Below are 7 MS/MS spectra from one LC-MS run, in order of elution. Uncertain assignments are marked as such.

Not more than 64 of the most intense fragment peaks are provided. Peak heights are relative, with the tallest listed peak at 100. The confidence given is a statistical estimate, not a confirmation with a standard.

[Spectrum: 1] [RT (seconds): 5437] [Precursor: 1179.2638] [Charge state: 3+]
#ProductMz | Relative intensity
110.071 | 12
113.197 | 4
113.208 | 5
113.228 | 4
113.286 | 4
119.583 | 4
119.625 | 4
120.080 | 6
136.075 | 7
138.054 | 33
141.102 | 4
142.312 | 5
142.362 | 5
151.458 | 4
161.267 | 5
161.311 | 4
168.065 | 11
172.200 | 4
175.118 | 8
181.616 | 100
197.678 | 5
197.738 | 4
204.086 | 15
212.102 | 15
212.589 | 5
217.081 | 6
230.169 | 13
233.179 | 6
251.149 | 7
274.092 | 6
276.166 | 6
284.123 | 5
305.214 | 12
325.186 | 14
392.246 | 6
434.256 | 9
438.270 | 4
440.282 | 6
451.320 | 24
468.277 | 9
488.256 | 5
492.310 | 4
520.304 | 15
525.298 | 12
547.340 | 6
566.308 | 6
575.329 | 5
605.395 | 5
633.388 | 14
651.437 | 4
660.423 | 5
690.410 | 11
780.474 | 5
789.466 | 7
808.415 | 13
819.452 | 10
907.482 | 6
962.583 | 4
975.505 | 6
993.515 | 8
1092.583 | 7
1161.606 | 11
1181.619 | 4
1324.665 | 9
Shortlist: {"(+304.21)-SQLGESSVSYPNIIHIDSENLS(+79.97)ETVK(+304.21) as its M+1 isotope": 0.60, "(+304.21)-SQLGESSVS(+79.97)YPNIIHIDSENLSETVK(+304.21) as its M+1 isotope": 0.10, "(+304.21)-SQLGESSVSYPNIIHIDS(+79.97)ENLSETVK(+304.21) as its M+1 isotope": 0.10}
Localization is not certain.
Peaks accounted for for the first candidate: Imm-H at 110.07; Imm-Y at 136.08; intact tag at 305.21; internal-PNI at 325.19; b1 at 392.25; internal-PNII at 438.27; y1 at 451.32; a2 at 492.31; b2 at 520.30; internal-PNIIH at 575.33; a3 at 605.40; b3 at 633.39; y3 at 651.44; b4 at 690.41; y4 at 780.47; b5 at 819.45; y6-H3PO4 at 962.58; b7-H2O at 975.51; b7 at 993.52; b8 at 1092.58; b9-H2O at 1161.61; b10-H2O at 1324.67

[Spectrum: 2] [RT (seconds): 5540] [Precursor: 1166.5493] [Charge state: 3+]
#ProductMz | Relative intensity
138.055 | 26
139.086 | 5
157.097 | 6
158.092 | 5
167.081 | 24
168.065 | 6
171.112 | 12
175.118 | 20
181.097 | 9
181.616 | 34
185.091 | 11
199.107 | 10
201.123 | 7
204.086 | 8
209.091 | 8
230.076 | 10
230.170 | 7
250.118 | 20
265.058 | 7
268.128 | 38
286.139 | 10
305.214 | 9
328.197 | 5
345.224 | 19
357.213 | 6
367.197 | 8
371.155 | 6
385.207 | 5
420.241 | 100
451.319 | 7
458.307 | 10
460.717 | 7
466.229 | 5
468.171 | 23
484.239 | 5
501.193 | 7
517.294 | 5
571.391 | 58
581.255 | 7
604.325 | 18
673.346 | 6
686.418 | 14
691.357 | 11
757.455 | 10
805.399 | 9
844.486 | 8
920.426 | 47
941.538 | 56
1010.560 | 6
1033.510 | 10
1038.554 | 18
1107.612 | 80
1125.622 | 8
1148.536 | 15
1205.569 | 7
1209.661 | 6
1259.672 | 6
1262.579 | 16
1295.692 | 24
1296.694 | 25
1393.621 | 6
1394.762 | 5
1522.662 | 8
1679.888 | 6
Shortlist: {"(+304.21)-DPSSNDIN(+0.98)GGMEPT(+79.97)PSTVSTPSPSADLLGLR": 0.90}
Share of listed intensity explained: 74%
Cleavages seen: 20 of 30
From protein: AP-2 complex subunit alpha-1 (AP2A1, O95782)
Peaks accounted for: internal-PS-CO at 157.10; y1-NH3 at 158.09; internal-PS-H2O at 167.08; internal-LG at 171.11; y1 at 175.12; internal-TP-H2O at 181.10; internal-PS at 185.09; internal-TP at 199.11; internal-TV at 201.12; internal-ND at 230.08; internal-IN(+0.98)G at 286.14; intact tag at 305.21; y3-NH3 at 328.20; y3 at 345.22; internal-PSAD at 371.16; internal-PSTV at 385.21; b1 at 420.24; y4 at 458.31; internal-PSADL at 484.24; internal-PSSND at 501.19; b2 at 517.29; y5 at 571.39; b3 at 604.33; b4-H2O at 673.35; y6 at 686.42; b4 at 691.36; y7 at 757.46; b5 at 805.40; y8 at 844.49; b6 at 920.43; y9 at 941.54; y10-H2O at 1010.56; b7 at 1033.51; y11-H2O at 1107.61; y11 at 1125.62; b8 at 1148.54; b10 at 1262.58; y13-H2O at 1295.69; y13-H2O isotope at 1296.69; b11 at 1393.62; y14-H2O at 1394.76; b12 at 1522.66; y17-H2O at 1679.89

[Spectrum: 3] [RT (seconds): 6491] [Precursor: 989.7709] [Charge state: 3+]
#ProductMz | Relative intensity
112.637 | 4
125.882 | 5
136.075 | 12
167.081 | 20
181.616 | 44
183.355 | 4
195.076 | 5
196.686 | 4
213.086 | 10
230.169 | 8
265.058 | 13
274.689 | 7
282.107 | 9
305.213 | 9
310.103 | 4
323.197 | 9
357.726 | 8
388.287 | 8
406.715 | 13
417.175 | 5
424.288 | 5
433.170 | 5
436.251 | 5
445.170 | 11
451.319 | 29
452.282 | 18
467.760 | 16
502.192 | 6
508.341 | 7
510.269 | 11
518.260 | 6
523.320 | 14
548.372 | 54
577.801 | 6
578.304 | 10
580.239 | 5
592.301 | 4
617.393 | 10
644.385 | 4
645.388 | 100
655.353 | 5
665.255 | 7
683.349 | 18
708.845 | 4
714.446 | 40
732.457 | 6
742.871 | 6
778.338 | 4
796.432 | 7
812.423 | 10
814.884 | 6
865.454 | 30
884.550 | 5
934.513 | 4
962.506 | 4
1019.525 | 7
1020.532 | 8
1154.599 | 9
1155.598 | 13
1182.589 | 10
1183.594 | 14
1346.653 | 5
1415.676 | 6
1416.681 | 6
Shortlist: {"(+304.21)-FAC(+57.02)LS(+79.97)PGYYS(+79.97)PDYGLPS(+79.97)PK(+304.21)": 0.80, "(+304.21)-FAC(+57.02)LS(+79.97)PGYYSPDY(+79.97)GLPS(+79.97)PK(+304.21)": 0.15}
Localization is not certain.
From protein: Ankyrin repeat domain-containing protein 11 (ANKRD11, Q6UB99)
Peaks accounted for for the first candidate: Imm-Y at 136.08; internal-PD at 213.09; internal-S(+79.97)P at 265.06; y2^2 at 274.69; intact tag at 305.21; y4-H3PO4^2 at 357.73; y4^2 at 406.72; a1 at 424.29; internal-PDYG at 433.17; y1 at 451.32; b1 at 452.28; b2 at 523.32; y2 at 548.37; y3-H3PO4 at 617.39; a3 at 655.35; b3 at 683.35; y4-H3PO4 at 714.45; b4 at 796.43; y4 at 812.42; b5-H3PO4 at 865.45; y6-H3PO4 at 884.55; b6-H3PO4 at 962.51; b7-H3PO4 at 1019.53; b7-H3PO4 isotope at 1020.53; b8-H3PO4 at 1182.59; b8-H3PO4 isotope at 1183.59

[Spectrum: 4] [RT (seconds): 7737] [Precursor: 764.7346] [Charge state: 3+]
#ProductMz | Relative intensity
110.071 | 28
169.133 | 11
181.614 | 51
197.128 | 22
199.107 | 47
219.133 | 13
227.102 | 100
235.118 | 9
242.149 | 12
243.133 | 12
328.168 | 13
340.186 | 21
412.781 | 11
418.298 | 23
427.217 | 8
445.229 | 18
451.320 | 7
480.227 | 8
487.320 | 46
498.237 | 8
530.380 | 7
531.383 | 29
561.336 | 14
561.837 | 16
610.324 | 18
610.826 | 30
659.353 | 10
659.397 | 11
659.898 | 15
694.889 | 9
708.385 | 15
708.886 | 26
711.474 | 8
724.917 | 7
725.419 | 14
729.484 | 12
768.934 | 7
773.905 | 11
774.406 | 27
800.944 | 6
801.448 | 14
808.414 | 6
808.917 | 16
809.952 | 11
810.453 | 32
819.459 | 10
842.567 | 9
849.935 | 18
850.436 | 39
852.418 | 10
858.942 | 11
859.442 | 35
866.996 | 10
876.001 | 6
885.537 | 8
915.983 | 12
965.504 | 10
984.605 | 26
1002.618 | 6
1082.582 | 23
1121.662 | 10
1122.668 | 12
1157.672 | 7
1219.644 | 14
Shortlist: {"(+304.21)-LS(+79.97)PTSLVHPVMSTLPELS": 0.95}
Share of listed intensity explained: 36%
Cleavages seen: 7 of 17
From protein: LIM domain-containing protein 1 (LIMD1, Q9UGP4)
Peaks accounted for: Imm-H at 110.07; y2 at 219.13; internal-PVM at 328.17; internal-LPE at 340.19; b1 at 418.30; y4-H2O at 427.22; y4 at 445.23; b2-H3PO4 at 487.32; b8-H3PO4^2 at 561.34; b8-H3PO4^2 isotope at 561.84; b8^2 at 610.32; b10-H3PO4^2 at 659.40; b10-H3PO4^2 isotope at 659.90; b10^2 at 708.39; b11-H3PO4^2 at 724.92; b11^2 at 773.91; b12-H2O^2 at 808.41; b5-H2O at 852.42; b13-H2O^2 at 858.94; b6-H3PO4 at 885.54; b6-H2O at 965.50; b7-H3PO4 at 984.61; b7 at 1082.58; b8-H3PO4 at 1121.66; b8-H3PO4 isotope at 1122.67; b8 at 1219.64

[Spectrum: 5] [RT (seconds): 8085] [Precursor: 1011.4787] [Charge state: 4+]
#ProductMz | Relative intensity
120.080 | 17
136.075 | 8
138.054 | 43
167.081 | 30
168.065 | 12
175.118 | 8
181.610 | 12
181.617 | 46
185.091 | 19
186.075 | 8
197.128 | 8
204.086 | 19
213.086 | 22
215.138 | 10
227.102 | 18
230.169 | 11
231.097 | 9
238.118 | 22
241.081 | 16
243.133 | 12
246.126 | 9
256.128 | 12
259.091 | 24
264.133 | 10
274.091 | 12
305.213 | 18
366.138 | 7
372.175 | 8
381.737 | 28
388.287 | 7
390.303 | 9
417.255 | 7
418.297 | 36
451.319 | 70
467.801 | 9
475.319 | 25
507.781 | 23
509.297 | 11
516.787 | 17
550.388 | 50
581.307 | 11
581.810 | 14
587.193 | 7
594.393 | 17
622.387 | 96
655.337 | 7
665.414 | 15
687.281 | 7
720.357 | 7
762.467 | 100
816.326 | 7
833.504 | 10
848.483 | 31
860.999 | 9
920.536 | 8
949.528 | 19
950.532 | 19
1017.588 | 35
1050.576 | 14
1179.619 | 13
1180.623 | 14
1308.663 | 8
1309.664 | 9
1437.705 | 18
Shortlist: {"(+304.21)-IGFPETTEEELEEIAS(+79.97)EN(+0.98)SDC(+57.02)IFPSAPDVK(+304.21)": 0.50, "(+304.21)-IGFPETTEEELEEIAS(+79.97)ENSDC(+57.02)IFPSAPDVK(+304.21) as its M+1 isotope": 0.20, "(+304.21)-IGFPETTEEELEEIASENS(+79.97)DC(+57.02)IFPSAPDVK(+304.21) as its M+1 isotope": 0.20}
From protein: Serine-threonine kinase receptor-associated protein (STRAP, Q9Y3F4)
Peaks accounted for for the first candidate: Imm-F at 120.08; internal-PS-H2O at 167.08; internal-PS at 185.09; internal-PD at 213.09; internal-EL-CO at 215.14; internal-PE at 227.10; internal-ET at 231.10; internal-PSA-H2O at 238.12; internal-EE-H2O at 241.08; internal-EL at 243.13; internal-PSA at 256.13; internal-EE at 259.09; intact tag at 305.21; internal-EEL at 372.18; y4^2 at 381.74; a1 at 390.30; y5^2 at 417.26; b1 at 418.30; y1 at 451.32; b2 at 475.32; y7^2 at 509.30; y2 at 550.39; a3 at 594.39; b3 at 622.39; y3 at 665.41; internal-PETTEE at 687.28; y4 at 762.47; y5 at 833.50; b5 at 848.48; y6 at 920.54; b6 at 949.53; b6 isotope at 950.53; y7 at 1017.59; b7 at 1050.58; b8 at 1179.62; b8 isotope at 1180.62; b9 at 1308.66; b9 isotope at 1309.66; b10 at 1437.71

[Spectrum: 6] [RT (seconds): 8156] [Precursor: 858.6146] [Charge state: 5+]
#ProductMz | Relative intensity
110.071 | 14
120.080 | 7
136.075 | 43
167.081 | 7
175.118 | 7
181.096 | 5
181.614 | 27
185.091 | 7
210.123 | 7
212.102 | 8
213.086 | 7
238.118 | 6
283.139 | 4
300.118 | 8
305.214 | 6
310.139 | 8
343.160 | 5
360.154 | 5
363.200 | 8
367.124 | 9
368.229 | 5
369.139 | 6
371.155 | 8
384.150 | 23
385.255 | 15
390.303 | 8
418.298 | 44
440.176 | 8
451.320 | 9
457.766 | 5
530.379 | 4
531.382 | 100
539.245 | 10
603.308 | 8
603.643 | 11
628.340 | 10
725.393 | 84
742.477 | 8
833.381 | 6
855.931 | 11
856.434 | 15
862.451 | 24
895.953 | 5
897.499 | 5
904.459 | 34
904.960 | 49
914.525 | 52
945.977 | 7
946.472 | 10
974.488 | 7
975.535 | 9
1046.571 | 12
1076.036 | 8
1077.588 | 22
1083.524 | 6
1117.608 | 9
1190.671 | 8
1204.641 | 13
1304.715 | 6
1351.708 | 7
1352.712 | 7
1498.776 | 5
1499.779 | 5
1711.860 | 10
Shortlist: {"(+304.21)-LLPNGDYLNVS(+79.97)PSDAVTTGT(+79.97)PPDFFSAALHPGGEPLR as its M+2 isotope": 0.70, "(+304.21)-LLPNGDYLNVSPS(+79.97)DAVTTGT(+79.97)PPDFFSAALHPGGEPLR as its M+2 isotope": 0.10, "(+304.21)-LLPNGDYLNVSPSDAVTT(+79.97)GT(+79.97)PPDFFSAALHPGGEPLR as its M+2 isotope": 0.05, "(+304.21)-LLPNGDYLNVSPSDAVT(+79.97)TGT(+79.97)PPDFFSAALHPGGEPLR as its M+2 isotope": 0.05}
Localization is not certain.
From protein: Insulin receptor substrate 2 (IRS2, Q9Y4H2)
Peaks accounted for for the first candidate: Imm-H at 110.07; Imm-F at 120.08; Imm-Y at 136.08; internal-PS-H2O at 167.08; y1 at 175.12; internal-PS at 185.09; internal-PN at 212.10; internal-PD at 213.09; internal-PSD at 300.12; intact tag at 305.21; internal-PPD at 310.14; internal-PDF at 360.15; y7^2 at 363.20; y3-NH3 at 368.23; internal-PSDA at 371.16; internal-PNGD at 384.15; y3 at 385.26; a1 at 390.30; b1 at 418.30; b2 at 531.38; y17^3 at 603.31; y17^3 isotope at 603.64; y6 at 628.34; y7 at 725.39; b4 at 742.48; y16^2 at 855.93; y16^2 isotope at 856.43; y8 at 862.45; y17-NH3^2 at 895.95; b6-NH3 at 897.50; y17^2 at 904.46; y17^2 isotope at 904.96; b6 at 914.53; y18-H3PO4^2 at 945.98; y18-H3PO4^2 isotope at 946.47; y19-H3PO4^2 at 974.49; y9 at 975.54; y10 at 1046.57; b7 at 1077.59; y11 at 1117.61; b8 at 1190.67; y12 at 1204.64; b9 at 1304.72; y13 at 1351.71; y13 isotope at 1352.71; y14 at 1498.78; y14 isotope at 1499.78

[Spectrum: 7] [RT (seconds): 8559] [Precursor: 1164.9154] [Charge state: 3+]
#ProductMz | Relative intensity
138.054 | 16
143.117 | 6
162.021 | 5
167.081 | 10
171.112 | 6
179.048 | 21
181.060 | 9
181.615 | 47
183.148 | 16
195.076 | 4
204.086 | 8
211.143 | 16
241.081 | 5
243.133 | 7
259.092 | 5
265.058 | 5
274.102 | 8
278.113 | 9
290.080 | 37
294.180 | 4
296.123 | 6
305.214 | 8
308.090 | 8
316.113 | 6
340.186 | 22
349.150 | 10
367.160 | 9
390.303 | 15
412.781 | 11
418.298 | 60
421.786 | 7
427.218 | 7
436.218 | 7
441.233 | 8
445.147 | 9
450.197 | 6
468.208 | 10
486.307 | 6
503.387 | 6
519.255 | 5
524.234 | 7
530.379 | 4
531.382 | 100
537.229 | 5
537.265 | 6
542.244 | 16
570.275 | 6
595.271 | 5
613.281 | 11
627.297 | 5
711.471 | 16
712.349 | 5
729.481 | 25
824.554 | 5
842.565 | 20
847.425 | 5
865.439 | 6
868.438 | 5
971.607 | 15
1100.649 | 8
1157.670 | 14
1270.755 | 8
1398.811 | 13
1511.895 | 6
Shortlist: {"(+304.21)-IIPTLEEGLQLPS(+79.97)PTATSQLPLESDAVEC(+57.02)": 0.55, "(+304.21)-IIPTLEEGLQLPSPTATSQLPLES(+79.97)DAVEC(+57.02)": 0.10, "(+304.21)-IIPTLEEGLQLPSPTATS(+79.97)QLPLESDAVEC(+57.02)": 0.10, "(+304.21)-IIPTLEEGLQLPSPTAT(+79.97)SQLPLESDAVEC(+57.02)": 0.05}
Localization is not certain.
From protein: Heterogeneous nuclear ribonucleoprotein K (HNRNPK, P61978)
Peaks accounted for for the first candidate: internal-GL-CO at 143.12; internal-GL at 171.11; y1 at 179.05; internal-IP-CO at 183.15; internal-IP at 211.14; internal-EE-H2O at 241.08; internal-LE at 243.13; internal-EE at 259.09; internal-PS(+79.97) at 265.06; internal-SDA at 274.10; y2-H2O at 290.08; intact tag at 305.21; y2 at 308.09; internal-EEG at 316.11; internal-PLE at 340.19; a1 at 390.30; b1 at 418.30; internal-PLES at 427.22; internal-PTLE at 441.23; a2 at 503.39; b2 at 531.38; internal-PLESD at 542.24; internal-PTLEE at 570.28; internal-PLESDA at 613.28; internal-PTLEEG at 627.30; b4-H2O at 711.47; b4 at 729.48; b5-H2O at 824.55; b5 at 842.57; b6 at 971.61; b7 at 1100.65; b8 at 1157.67; b9 at 1270.76; b10 at 1398.81; b11 at 1511.90

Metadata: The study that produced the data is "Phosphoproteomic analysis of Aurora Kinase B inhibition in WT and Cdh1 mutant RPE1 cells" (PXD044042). Origin (species): Homo sapiens. Sample details: strain: RPE1; material: cells; tmt mix: wild type and Cdh1 mutant, barasertib and untreated. The sample was digested using trypsin. The spectra come from Orbitrap Eclipse, and fragmentation was by HCD.